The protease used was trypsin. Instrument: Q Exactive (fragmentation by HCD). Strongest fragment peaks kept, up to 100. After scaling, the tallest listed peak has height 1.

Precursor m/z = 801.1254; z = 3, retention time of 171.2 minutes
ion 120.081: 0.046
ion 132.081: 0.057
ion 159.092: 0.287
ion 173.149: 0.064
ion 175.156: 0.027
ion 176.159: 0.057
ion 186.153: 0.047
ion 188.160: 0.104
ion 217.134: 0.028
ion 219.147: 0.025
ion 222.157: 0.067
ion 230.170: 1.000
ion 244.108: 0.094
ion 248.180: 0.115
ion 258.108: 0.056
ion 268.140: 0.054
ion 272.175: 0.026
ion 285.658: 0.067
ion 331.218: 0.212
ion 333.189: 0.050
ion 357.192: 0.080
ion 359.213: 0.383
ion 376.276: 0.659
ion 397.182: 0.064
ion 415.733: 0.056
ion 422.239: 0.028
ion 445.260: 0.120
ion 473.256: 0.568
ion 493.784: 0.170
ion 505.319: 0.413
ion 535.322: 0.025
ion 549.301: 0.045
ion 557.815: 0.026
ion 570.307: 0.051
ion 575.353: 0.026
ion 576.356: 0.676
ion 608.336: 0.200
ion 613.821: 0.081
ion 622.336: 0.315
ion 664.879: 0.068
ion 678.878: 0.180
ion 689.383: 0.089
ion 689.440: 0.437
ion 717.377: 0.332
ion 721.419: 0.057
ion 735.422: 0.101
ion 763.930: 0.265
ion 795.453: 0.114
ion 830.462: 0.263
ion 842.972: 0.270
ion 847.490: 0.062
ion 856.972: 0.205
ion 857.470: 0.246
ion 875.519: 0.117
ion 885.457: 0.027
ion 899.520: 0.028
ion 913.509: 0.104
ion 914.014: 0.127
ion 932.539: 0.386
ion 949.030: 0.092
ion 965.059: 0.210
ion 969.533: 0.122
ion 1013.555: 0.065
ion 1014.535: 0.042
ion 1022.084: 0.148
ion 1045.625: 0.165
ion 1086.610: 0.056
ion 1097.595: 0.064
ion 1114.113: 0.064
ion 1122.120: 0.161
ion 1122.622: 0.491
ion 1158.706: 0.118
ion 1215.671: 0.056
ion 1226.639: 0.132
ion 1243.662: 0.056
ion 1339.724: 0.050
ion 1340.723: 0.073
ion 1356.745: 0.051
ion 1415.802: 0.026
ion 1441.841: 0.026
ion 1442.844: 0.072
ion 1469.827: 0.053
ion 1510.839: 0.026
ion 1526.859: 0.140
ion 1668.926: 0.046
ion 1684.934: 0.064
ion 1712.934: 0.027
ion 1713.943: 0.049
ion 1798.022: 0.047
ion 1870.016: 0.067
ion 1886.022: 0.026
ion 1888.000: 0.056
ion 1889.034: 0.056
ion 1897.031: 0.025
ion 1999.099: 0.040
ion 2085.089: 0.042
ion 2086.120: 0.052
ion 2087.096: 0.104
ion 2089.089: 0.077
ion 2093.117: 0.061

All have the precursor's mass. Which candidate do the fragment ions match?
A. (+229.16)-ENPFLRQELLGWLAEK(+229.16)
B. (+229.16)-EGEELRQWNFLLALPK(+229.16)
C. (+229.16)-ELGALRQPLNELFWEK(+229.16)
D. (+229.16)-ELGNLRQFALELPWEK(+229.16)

A, i.e. (+229.16)-ENPFLRQELLGWLAEK(+229.16). Matched b and y fragment ions: 31 for A, 4 for B, 7 for C and 7 for D.

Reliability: 99%
Ions assigned: 120.081 imm. F; 159.092 imm. W; 230.170 whole tag; 244.108 internal-GW; 258.108 internal-QE; 331.218 a(1); 357.192 internal-LGW; 359.213 b(1); 376.276 y(1); 445.260 a(2); 473.256 b(2); 493.784 b(6)(2+); 505.319 y(2); 549.301 b(7)-NH3(2+); 557.815 b(7)(2+); 570.307 b(3); 576.356 y(3); 613.821 b(8)-NH3(2+); 622.336 b(8)(2+); 678.878 b(9)(2+); 689.383 a(4); 689.440 y(4); 717.377 b(4); 735.422 b(10)(2+); 763.930 b(11)(2+); 795.453 prec-NH3(3+); 830.462 b(5); 856.972 b(12)(2+); 857.470 b(12)(2+)+i; 875.519 y(5); 913.509 b(13)(2+); 914.014 b(13)(2+)+i; 932.539 y(6); 949.030 b(14)(2+); 965.059 y(14)(2+); 969.533 b(6)-NH3; 1013.555 b(15)(2+); 1022.084 y(15)(2+); 1045.625 y(7); 1097.595 b(7)-NH3; 1158.706 y(8); 1215.671 a(8); 1226.639 b(8)-NH3; 1243.662 b(8); 1339.724 b(9)-NH3; 1340.723 b(9)-NH3+i; 1356.745 b(9); 1415.802 y(10); 1441.841 a(10); 1469.827 b(10); 1526.859 b(11); 1684.934 a(12); 1712.934 b(12); 1713.943 b(12)+i